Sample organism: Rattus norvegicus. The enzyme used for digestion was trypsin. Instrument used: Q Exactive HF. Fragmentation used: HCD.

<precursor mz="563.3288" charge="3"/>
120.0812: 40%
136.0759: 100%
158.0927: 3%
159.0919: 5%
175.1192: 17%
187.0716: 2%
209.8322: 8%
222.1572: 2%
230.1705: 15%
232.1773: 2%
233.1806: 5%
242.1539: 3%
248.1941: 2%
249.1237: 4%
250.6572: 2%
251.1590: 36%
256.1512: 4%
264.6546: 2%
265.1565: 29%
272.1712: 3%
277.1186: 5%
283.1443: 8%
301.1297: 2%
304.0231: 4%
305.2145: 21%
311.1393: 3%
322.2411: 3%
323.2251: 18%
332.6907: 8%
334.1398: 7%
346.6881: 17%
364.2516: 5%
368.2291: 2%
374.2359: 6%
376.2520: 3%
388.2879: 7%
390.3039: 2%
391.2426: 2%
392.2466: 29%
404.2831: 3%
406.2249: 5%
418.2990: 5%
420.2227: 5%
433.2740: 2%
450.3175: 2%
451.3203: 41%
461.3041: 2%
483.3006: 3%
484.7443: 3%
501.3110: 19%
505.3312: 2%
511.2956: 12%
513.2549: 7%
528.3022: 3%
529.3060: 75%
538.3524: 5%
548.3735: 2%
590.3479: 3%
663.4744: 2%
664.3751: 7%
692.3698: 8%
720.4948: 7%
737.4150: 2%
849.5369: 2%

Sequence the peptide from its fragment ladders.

For the precursor at m/z 563.3288 in charge state 3+, the neutral mass is 1686.965 Da.

y series, C-terminal residue first, counted from water plus a proton (19.018):
y1 451.3203: +432.3025 = K(+304.21)
y3 663.4744: +212.1541 = possibly L/I + V
y4 720.4948: +57.0204 = G
y5 849.5369: +129.0421 = E
The last y ion falls 838.43 short of MH+, which corresponds to a gap, not read here

Reading the b ions from the N-terminus, with a proton (1.007) as the start:
b1 392.2466: +391.2393 = S with the terminal +304.21
b2 529.3060: +137.0594 = H
b3 692.3698: +163.0638 = Y

Given the precursor mass, the b ion at 692.3698 and the y ion at 849.5369 break bonds that are 147.07 apart: F

So far the sequence reads [TMTpro]-SHYFEG<212.1541>K[TMTpro], with masses in place of the unread parts.

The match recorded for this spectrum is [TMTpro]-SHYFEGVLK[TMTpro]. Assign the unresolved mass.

- VL: calculated 212.152, observed 212.1541
Its calculated mass is 1686.959 Da, and the precursor gives 1686.965.

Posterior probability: 99%
Peak annotations: F immonium at 120.0812, Y immonium at 136.0759, int(EG) at 187.0716, int(FE-CO) at 249.1237, b2-H2O++ at 256.1512, b2++ at 265.1565, int(FE) at 277.1186, int(YF-CO) at 283.1443, int(HY) at 301.1297, cleaved tag at 305.2145, int(YF) at 311.1393, int(FEG) at 334.1398, b3++ at 346.6881, a1 at 364.2516, b1 at 392.2466, b4++ at 420.2227, y1 at 451.3203, b5++ at 484.7443, a2 at 501.3110, b2-H2O at 511.2956, b6++ at 513.2549, b2 at 529.3060, y3 at 663.4744, a3 at 664.3751, b3 at 692.3698, y4 at 720.4948, y5 at 849.5369